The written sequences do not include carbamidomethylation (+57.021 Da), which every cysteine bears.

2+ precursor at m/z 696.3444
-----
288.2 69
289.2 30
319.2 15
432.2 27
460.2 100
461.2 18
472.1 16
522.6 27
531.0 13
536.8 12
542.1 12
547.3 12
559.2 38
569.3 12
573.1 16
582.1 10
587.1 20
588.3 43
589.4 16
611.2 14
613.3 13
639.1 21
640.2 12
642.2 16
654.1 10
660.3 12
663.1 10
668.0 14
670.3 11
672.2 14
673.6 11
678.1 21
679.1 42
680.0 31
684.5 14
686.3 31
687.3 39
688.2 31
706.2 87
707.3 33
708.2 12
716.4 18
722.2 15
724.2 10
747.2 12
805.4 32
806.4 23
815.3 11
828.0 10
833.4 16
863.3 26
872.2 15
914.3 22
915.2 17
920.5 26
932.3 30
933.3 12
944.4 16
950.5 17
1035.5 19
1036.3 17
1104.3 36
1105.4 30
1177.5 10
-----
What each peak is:
288.2 → y2
460.2 → y4
559.2 → y5
706.2 → y6
805.4 → y7
920.5 → y8
1035.5 → y9
611.2 → y11 2+
472.1 → b5
587.1 → b6
686.3 → b7
833.4 → b8
932.3 → b9
1104.3 → b11
542.1 → y5-NH3
569.3 → b6-H2O
815.3 → b8-H2O
914.3 → b9-H2O
687.3 → precursor-H2O 2+
461.2 → y4 isotope
707.3 → y6 isotope
933.3 → b9 isotope
1105.4 → b11 isotope
Proposed peptide: IGGEDDVFVGDIR [0.99]
Theoretical neutral mass: 1390.6729 Da | Mass error: +1.0 ppm | Intensity explained: 50% | Cleavages seen: 8 of 12 | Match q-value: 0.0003 | Measured neutral mass: 1390.674 Da | Residues the ladder does not order: I1-G2, G3-E4, G10-D11, I12-R13

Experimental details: enzyme=trypsin. Peptides were fragmented with CID. Fragment m/z values are accurate only to about 0.5.